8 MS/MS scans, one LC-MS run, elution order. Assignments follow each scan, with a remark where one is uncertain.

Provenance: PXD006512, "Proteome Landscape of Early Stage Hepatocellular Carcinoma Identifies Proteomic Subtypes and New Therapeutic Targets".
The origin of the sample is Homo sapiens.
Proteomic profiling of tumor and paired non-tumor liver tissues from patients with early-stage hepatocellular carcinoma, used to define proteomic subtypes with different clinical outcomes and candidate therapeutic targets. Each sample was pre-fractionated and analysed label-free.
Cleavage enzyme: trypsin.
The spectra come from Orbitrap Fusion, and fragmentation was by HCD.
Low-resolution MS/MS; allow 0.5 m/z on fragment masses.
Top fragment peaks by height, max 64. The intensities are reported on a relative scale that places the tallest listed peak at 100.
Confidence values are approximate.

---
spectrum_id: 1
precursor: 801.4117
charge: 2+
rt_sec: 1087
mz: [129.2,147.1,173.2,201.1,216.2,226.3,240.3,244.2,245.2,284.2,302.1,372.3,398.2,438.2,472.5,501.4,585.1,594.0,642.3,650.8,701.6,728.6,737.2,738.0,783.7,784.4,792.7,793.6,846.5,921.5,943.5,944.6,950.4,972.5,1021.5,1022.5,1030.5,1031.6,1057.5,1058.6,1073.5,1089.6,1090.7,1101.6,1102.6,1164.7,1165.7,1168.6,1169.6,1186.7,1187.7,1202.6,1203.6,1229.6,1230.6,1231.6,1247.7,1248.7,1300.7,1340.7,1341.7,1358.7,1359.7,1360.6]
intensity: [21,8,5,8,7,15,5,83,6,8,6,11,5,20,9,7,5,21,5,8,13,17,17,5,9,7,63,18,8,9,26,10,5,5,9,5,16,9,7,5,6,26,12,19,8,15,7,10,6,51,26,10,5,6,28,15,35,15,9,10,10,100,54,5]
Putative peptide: EATNPPVIQEEKPK with a sodium ion in place of a proton (+21.982 Da); the site is not settled
Est. probability: 0.90
Annotation: 129.2: y1-H2O; 147.1: y1; 173.2: a2; 201.1: b2; 226.3: y2-H2O; 244.2: y2; 284.2: b3-H2O; 302.1: b3; 372.3: y3; 398.2: b4-H2O; 438.2: y7-H2O++; 501.4: y4; 594.0: y10++; 701.6: y12++; 737.2: y13++; 792.7: parent-H2O++; 950.4: b9; 1073.5: a10; 1089.6: y9; 1090.7: y9 M+1; 1101.6: b10; 1102.6: b10 M+1; 1168.6: y10-H2O; 1186.7: y10; 1187.7: y10 M+1; 1202.6: a11; 1230.6: b11; 1231.6: b11 M+1; 1300.7: y11; 1340.7: b12-H2O; 1358.7: b12; 1359.7: b12 M+1

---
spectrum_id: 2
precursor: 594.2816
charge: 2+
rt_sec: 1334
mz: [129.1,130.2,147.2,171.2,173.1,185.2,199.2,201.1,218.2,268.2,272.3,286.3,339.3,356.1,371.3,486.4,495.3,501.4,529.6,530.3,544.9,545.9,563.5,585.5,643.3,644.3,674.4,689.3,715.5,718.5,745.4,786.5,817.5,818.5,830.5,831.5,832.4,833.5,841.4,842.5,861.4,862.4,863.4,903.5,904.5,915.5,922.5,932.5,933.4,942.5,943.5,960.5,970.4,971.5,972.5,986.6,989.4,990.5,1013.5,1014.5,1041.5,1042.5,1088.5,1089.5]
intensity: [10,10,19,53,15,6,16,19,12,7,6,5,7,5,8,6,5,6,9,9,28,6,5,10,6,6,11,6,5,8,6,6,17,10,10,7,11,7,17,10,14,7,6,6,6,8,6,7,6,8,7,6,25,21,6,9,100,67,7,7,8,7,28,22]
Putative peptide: VVGDVAYDEAK with a sodium ion in place of a proton (+21.982 Da); the site is not settled
Est. probability: 0.90
Annotation: 129.1: y1-H2O; 147.2: y1; 171.2: a2; 199.2: b2; 201.1: y2-NH3; 218.2: y2; 371.3: b4; 495.3: y9++; 544.9: y10++; 585.5: parent-H2O++; 718.5: y6; 817.5: y7; 818.5: y7 M+1; 841.4: b8; 842.5: b8 M+1; 915.5: y8-NH3; 932.5: y8; 942.5: a9; 970.4: b9; 989.4: y9; 990.5: y9 M+1; 1013.5: a10; 1041.5: b10; 1042.5: b10 M+1; 1088.5: y10; 1089.5: y10 M+1

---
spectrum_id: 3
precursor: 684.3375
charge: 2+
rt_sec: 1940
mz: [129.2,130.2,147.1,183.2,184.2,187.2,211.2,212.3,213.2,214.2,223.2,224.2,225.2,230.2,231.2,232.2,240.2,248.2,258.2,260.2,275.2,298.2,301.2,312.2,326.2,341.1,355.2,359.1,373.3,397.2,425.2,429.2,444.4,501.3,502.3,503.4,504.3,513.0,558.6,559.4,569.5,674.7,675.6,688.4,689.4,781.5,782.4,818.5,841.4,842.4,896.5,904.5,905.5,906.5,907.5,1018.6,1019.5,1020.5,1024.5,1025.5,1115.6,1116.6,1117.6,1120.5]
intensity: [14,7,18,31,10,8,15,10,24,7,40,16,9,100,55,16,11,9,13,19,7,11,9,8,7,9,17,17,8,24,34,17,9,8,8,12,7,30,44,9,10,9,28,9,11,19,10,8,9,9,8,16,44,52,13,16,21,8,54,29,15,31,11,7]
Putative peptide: ETLPAEQDLTTK plus a sodium ion in place of a proton (+21.982 Da), site not determined
Est. probability: 0.90
Annotation: 129.2: y1-H2O; 147.1: y1; 213.2: b2-H2O; 230.2: y2-H2O; 248.2: y2; 326.2: b3-H2O; 444.4: y4-H2O; 513.0: y9++; 569.5: y10++; 675.6: parent-H2O++; 906.5: b8; 907.5: b8 M+1; 1019.5: b9; 1020.5: b9 M+1; 1024.5: y9; 1025.5: y9 M+1; 1120.5: b10

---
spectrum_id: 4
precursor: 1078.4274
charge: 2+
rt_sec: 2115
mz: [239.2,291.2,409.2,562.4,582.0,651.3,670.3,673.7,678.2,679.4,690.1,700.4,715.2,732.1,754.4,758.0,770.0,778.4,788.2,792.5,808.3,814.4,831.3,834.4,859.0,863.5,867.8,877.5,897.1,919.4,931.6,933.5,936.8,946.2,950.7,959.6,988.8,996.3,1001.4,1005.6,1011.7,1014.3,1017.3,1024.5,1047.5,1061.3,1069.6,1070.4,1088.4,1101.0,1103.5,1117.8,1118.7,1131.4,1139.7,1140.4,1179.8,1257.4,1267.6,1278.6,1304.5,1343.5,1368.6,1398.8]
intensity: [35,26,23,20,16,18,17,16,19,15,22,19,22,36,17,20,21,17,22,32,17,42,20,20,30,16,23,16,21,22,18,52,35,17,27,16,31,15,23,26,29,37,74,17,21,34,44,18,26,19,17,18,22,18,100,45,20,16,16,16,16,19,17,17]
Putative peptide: HTGC(+57.02)C(+57.02)GDNDPIDVC(+57.02)EIGSK with a sodium ion in place of a proton (+21.982 Da) (unlocalised)
Est. probability: 0.40
Annotation: 239.2: b2; 291.2: y3; 788.2: b7; 792.5: y7; 933.5: b16++; 959.6: y17++; 1005.6: b18++; 1017.3: b9; 1024.5: y9-H2O; 1069.6: parent-H2O++; 1139.7: y10; 1368.6: y12

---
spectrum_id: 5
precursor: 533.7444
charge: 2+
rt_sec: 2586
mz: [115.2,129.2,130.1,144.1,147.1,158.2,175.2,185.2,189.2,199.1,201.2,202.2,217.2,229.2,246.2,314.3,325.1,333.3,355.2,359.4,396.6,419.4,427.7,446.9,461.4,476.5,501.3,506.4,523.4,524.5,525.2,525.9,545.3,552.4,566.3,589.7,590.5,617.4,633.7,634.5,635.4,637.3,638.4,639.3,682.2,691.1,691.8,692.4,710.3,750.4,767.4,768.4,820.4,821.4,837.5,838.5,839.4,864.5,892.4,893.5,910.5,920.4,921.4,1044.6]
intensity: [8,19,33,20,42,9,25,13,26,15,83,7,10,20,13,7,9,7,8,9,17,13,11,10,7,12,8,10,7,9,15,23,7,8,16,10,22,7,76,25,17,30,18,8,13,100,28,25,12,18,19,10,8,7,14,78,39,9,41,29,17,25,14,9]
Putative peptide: DLAEDAPWK and a sodium ion in place of a proton (+21.982 Da), position not fixed by the fragments
Est. probability: 0.90
Annotation: 129.2: y1-H2O; 130.1: y1-NH3; 147.1: y1; 201.2: a2; 229.2: b2; 333.3: y2; 476.5: y8++; 501.3: y4; 566.3: b5; 637.3: b6; 638.4: y5; 639.3: y5 M+1; 750.4: y6-NH3; 767.4: y6; 768.4: y6 M+1; 820.4: y7-H2O; 838.5: y7; 839.4: y7 M+1; 920.4: b8; 921.4: b8 M+1

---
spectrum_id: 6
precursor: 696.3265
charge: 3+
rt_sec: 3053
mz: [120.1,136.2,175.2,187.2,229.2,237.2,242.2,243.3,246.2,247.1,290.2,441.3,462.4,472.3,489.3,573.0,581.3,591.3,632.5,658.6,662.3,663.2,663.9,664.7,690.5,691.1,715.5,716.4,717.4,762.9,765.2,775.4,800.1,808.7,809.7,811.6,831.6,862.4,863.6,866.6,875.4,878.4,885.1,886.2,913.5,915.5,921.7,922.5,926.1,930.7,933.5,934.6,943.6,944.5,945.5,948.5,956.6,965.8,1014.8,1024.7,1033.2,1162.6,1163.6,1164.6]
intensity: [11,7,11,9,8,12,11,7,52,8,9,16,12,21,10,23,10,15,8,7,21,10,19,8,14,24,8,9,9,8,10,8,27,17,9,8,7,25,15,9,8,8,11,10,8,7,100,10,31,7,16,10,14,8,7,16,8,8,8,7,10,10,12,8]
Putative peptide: RAEDGSVIDYELIDQDAR + a sodium ion in place of a proton (+21.982 Da) (site open)
Est. probability: 0.90
Annotation: 136.2: imm Y; 175.2: y1; 229.2: y2-NH3; 246.2: y2; 472.3: b4 or b9++; 489.3: y4; 573.0: y9++; 690.5: parent-H2O+++; 715.5: b7; 800.1: b14++; 808.7: y14++; 921.7: b16++; 930.7: y16++; 943.6: b9; 944.5: b9 M+1; 965.8: y17++

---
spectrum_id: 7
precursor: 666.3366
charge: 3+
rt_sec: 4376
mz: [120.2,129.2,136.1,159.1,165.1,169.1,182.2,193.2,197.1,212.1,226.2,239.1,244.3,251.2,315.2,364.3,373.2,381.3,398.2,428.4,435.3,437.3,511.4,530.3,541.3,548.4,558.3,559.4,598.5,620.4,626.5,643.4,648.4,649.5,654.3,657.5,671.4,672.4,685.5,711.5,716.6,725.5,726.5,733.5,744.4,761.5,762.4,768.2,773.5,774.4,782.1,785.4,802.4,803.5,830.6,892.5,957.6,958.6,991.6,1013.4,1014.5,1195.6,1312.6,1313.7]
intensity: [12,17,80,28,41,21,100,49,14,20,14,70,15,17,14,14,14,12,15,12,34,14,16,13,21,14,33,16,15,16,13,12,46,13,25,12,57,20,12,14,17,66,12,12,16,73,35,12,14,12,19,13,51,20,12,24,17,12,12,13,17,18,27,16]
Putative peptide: DKENALMPNWLHLPVGY
Est. probability: 0.99
Annotation: 136.1: imm Y; 159.1: imm W; 182.2: y1; 226.2: b2-H2O; 239.1: y2; 244.3: b2 or b4++; 373.2: b3; 435.3: y4; 530.3: y5-H2O or a5; 548.4: y5; 558.3: b5; 559.4: b5 M+1; 598.5: y10++; 643.4: a6; 654.3: b6-NH3; 671.4: b6; 672.4: b6 M+1; 685.5: y6; 725.5: b12++; 782.1: b13++; 785.4: b7-NH3; 802.4: b7; 803.5: b7 M+1; 830.6: b14++; 1195.6: y10; 1312.6: b11; 1313.7: b11 M+1

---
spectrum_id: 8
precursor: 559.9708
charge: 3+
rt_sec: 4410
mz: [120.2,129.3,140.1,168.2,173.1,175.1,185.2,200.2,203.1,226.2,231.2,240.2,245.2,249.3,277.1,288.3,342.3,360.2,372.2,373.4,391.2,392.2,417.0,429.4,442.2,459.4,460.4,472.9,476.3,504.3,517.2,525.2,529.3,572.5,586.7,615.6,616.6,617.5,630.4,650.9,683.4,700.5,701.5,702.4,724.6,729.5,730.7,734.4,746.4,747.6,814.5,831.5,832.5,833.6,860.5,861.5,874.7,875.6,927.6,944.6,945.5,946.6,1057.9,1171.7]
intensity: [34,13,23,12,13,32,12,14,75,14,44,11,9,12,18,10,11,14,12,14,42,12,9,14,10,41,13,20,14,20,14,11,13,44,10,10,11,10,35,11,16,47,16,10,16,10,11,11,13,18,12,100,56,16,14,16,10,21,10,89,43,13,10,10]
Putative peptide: TEFENIIMQLVK(+57.02)R
Est. probability: 0.75
Annotation: 120.2: imm F; 175.1: y1; 203.1: a2; 231.2: b2; 342.3: y2-H2O; 360.2: y2 or b3-H2O; 391.2: y9+++; 459.4: y3; 460.4: y3 M+1; 472.9: y7++; 529.3: y8++; 572.5: y4; 586.7: y9++; 650.9: y10++ or b11-H2O++; 683.4: y5-NH3; 700.5: y5; 701.5: y5 M+1; 724.6: y11++; 734.4: b6; 831.5: y6; 832.5: y6 M+1; 944.6: y7; 945.5: y7 M+1; 1171.7: y9